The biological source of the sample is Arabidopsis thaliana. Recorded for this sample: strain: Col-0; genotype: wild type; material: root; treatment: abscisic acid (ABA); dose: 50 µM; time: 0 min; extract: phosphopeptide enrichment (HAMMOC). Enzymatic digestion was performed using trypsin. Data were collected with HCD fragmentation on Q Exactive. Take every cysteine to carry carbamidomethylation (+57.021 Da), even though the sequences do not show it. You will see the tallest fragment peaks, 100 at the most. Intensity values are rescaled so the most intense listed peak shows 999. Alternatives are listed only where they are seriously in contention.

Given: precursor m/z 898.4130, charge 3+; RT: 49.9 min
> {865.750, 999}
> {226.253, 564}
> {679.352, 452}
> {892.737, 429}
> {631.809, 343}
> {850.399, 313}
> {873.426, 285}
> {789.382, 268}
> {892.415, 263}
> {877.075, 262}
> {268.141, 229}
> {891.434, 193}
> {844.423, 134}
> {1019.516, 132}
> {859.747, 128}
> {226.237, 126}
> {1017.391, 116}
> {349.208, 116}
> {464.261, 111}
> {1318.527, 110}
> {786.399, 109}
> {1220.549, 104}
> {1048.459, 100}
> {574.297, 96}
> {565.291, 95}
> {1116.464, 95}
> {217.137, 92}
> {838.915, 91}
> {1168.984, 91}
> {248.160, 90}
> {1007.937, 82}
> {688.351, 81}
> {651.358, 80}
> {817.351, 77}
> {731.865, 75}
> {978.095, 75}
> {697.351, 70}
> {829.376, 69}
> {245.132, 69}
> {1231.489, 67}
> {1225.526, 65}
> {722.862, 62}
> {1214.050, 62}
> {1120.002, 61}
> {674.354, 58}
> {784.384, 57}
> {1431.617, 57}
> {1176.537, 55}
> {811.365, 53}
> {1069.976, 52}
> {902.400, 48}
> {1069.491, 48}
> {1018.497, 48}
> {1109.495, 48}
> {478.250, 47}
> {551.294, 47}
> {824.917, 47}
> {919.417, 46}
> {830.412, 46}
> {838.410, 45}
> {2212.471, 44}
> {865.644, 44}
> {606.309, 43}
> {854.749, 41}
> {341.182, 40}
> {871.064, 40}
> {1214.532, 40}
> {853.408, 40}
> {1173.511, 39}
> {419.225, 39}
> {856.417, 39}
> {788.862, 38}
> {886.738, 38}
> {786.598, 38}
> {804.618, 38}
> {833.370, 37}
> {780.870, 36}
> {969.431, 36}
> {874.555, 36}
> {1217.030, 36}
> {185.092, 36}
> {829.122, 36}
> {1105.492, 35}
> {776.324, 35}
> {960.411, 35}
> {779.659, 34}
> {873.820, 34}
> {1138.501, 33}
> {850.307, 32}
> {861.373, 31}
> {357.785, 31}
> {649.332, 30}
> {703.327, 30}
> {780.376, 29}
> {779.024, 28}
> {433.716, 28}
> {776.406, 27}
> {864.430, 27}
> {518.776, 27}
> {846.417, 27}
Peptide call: [Gln->pyro-Glu]-QRPVSQPDKQDLSDVS[Phospho]PM[Oxidation]QETTK (0.99)
Chemical formula: C108H178N31O45PS
Theoretical neutral mass: 2692.2051 Da
Precursor error: +4.5 ppm
Matched intensity: 61%
Bonds covered: 17 of 22
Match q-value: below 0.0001
Precursor neutral mass: 2692.217 Da
Order taken from the database: Q1-R2, P3-V4, K9-Q10, P17-M18, T22-K23
Ions assigned: 248.16 (y2); 349.21 (y3); 478.25 (y4); 606.31 (y5); 850.40 (y7); 1017.39 (y8); 1116.46 (y9); 1231.49 (y10); 1318.53 (y11); 1431.62 (y12); 1007.94 (y17²⁺); 268.14 (b2); 464.26 (b4); 551.29 (b5); 679.35 (b6); 776.41 (b7); 891.43 (b8); 574.30 (b10²⁺); 631.81 (b11²⁺); 688.35 (b12²⁺); 731.87 (b13²⁺); 789.38 (b14²⁺); 838.92 (b15²⁺); 786.40 (y7-CH4SO); 833.37 (y7-NH3); 919.42 (y8-H3PO4); 1220.55 (y11-H3PO4); 788.86 (y14-H3PO4²⁺); 873.43 (b8-H2O); 565.29 (b10-H2O²⁺); 722.86 (b13-H2O²⁺); 780.38 (b14-H2O²⁺); 780.87 (b14-NH3²⁺); 1214.53 (b21-H2O²⁺); 651.36 (a6); 865.75 (precursor-H3PO4³⁺); 877.08 (precursor-CH4SO³⁺); 892.74 (precursor-NH3³⁺); 341.18 (int(PDK)); 697.35 (int(PDKQDL))